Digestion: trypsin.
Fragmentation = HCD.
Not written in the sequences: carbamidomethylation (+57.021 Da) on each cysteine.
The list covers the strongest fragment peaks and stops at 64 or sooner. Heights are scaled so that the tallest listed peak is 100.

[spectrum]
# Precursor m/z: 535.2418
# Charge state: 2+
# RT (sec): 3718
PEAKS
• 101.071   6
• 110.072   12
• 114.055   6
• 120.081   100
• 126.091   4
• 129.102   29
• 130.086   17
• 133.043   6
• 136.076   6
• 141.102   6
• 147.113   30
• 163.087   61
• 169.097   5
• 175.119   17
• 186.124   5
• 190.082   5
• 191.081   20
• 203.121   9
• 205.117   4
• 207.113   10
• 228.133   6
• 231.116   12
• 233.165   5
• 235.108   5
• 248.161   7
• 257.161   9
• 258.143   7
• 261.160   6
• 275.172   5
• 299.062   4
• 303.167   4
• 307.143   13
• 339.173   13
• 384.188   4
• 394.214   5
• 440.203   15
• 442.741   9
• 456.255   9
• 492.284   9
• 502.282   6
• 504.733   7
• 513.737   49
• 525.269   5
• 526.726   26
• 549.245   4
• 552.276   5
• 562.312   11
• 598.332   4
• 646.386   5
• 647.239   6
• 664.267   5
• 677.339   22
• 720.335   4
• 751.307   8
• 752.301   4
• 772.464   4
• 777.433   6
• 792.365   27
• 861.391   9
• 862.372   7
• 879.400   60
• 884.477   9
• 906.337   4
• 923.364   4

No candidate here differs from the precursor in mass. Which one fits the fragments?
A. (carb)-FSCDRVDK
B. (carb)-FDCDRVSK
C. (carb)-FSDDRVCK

Option C. b and y ions with a match: 6 for A, 5 for B and 11 for C.

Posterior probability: 99%
Identified fragments:
  120.081 immonium F
  129.102 y(1)-H2O
  130.086 y(1)-NH3
  133.043 immonium C(cam)
  147.113 y(1)
  163.087 a(1)
  191.081 b(1)
  307.143 y(2)
  339.173 y(5)^2
  440.203 y(7)^2
  526.726 p-NH3^2
  562.312 y(4)
  647.239 b(5)-NH3
  664.267 b(5)
  677.339 y(5)
  792.365 y(6)
  861.391 y(7)-H2O
  862.372 y(7)-NH3
  879.400 y(7)
  906.337 b(7)-NH3
  923.364 b(7)